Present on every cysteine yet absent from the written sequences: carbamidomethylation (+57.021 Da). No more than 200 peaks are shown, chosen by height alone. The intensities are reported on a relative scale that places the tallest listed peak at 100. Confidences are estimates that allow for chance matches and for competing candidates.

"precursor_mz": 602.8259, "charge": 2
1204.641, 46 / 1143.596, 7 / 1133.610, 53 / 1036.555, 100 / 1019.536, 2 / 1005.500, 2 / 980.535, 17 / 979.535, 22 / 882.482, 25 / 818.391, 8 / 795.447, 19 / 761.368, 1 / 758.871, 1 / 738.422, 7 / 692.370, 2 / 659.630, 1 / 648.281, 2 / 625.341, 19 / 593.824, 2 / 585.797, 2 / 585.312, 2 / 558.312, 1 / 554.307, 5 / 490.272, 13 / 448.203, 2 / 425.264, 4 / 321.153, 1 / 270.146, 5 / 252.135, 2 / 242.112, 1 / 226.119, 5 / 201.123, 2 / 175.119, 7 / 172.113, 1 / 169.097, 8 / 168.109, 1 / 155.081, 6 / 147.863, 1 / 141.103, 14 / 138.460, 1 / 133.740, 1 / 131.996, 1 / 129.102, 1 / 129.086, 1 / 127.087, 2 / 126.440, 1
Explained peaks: 175.119 y1; 425.264 y3; 554.307 y4; 625.341 y5; 738.422 y6; 795.447 y7; 882.482 y8; 979.535 y9; 490.272 y9 2+; 1036.555 y10; 1133.610 y11; 169.097 b2; 226.119 b3; 1019.536 y10-NH3; 141.103 a2; 593.824 prec-H2O 2+; 1204.641 prec; 127.087 int PG-CO; 155.081 int PG; 242.112 int GPS; 252.135 int PGP; 980.535 y9 M+1
Best hit: APGPSGLAEHLR
Chance of being right: 99%
Other contenders: nothing close
Modified residues: none
Molecular formula: C52H85N17O16
Calculated mass: 1203.6360 Da
Precursor error: +1.0 ppm
Intensity explained: 89%
From protein: Coatomer subunit alpha (LOC113495443, A0A7E5VNQ1)
Termini: one end was not made by the enzyme
Stretches of unproven order: H10-L11

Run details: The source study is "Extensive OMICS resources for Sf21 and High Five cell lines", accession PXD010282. Species in the dataset: Spodoptera frugiperda and Trichoplusia ni. The sample: strain: High Five; material: cells; extract: tryptic peptides, high pH reversed-phase prefractionated; method: MaxQuant Andromeda peak list, HCD FTMS. Peptides were generated by digestion with trypsin. Multiply charged fragments may be listed at their singly charged m/z, since the data were charge-deconvoluted.